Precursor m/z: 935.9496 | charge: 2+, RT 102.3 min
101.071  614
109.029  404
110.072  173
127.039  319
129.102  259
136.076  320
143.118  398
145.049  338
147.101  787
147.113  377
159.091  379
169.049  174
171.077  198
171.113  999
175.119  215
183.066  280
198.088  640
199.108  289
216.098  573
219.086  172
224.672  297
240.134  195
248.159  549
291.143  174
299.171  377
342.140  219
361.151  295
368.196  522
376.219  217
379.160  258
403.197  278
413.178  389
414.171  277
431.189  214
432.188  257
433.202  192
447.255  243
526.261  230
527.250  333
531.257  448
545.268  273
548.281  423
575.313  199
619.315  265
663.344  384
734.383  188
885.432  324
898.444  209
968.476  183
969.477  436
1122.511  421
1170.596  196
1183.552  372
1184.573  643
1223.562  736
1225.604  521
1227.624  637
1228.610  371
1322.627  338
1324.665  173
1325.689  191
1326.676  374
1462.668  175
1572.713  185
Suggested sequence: AVQSYVTGEGPYANWTK, near certain
Explained intensity: 37%
Backbone bonds with an ion: 9 of 16
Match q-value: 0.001
Taxon: Chlamydomonas reinhardtii
Observed mass: 1869.885 Da
Cleavage: one end was not made by the enzyme
Residues the ladder does not order: A1-V2, S4-Y5, G8-Y12, N14-W15
Explained peaks: 147.11 = y1 | 248.16 = y2 | 548.28 = y4 | 619.32 = y5 | 1122.51 = y10 | 1223.56 = y11 | 1322.63 = y12 | 1572.71 = y14 | 171.11 = b2 | 299.17 = b3 | 129.10 = y1-H2O | 368.20 = b4-H2O | 531.26 = b5-H2O | 143.12 = a2 | 361.15 = int(QSY-H2O) | 379.16 = int(QSY) | 101.07 = Q immonium | 136.08 = Y immonium | 159.09 = W immonium

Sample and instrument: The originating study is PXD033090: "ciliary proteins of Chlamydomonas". The sample comes from Chlamydomonas reinhardtii. Experimental condition: strain: 21gr (CC-1690, mt+); genotype: wild type; material: cilia. The digesting enzyme was trypsin. Instrument: Q Exactive HF, HCD.